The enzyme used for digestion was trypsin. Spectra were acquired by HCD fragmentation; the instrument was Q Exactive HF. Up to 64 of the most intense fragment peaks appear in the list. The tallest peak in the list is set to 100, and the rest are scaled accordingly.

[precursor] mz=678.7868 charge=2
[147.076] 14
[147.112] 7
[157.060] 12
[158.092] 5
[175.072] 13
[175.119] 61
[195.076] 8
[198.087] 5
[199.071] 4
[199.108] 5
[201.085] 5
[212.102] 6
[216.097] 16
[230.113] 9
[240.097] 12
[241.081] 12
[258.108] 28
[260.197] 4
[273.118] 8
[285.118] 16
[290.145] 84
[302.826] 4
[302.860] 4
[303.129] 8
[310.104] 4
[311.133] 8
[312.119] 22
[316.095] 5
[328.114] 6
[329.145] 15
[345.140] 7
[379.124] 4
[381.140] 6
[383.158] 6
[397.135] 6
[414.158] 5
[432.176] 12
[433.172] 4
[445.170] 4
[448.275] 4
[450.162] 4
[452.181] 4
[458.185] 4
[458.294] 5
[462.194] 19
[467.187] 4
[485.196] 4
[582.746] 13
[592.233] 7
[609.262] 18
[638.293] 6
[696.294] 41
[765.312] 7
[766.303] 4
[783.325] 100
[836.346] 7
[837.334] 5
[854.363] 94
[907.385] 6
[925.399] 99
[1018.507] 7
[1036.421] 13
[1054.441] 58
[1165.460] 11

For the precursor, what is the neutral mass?
Neutral mass: 1355.559 Da; formula: (m/z − 1.00728) × 2.

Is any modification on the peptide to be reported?
Nope.

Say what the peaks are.
* 147.076 = a2
* 157.060 = b2-H2O
* 158.092 = y1-NH3
* 175.072 = b2
* 175.119 = y1
* 198.087 = int(SQ-H2O)
* 201.085 = int(EA)
* 212.102 = int(AAS-H2O)
* 216.097 = int(SQ)
* 230.113 = int(AAS)
* 240.097 = int(QE-H2O)
* 258.108 = int(QE)
* 273.118 = y2-NH3
* 285.118 = b3-H2O
* 290.145 = y2
* 303.129 = b3
* 311.133 = int(QEA-H2O)
* 329.145 = int(QEA)
* 345.140 = int(SQE)
* 383.158 = y7-H2O++
* 414.158 = b4-H2O
* 432.176 = b4
* 445.170 = y4-NH3
* 462.194 = y4
* 485.196 = b5-H2O
* 582.746 = y11-H2O++
* 592.233 = y5-NH3
* 609.262 = y5
* 696.294 = y6
* 765.312 = y7-H2O
* 766.303 = y7-NH3
* 783.325 = y7
* 836.346 = y8-H2O
* 837.334 = y8-NH3
* 854.363 = y8
* 907.385 = y9-H2O
* 925.399 = y9
* 1054.441 = y10

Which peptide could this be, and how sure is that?
SSQEAASSFGDDR (99%)

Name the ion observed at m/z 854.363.
m/z 854.363 is y8: the last 8 residues (ASSFGDDR), charge 1+.

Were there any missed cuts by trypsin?
No.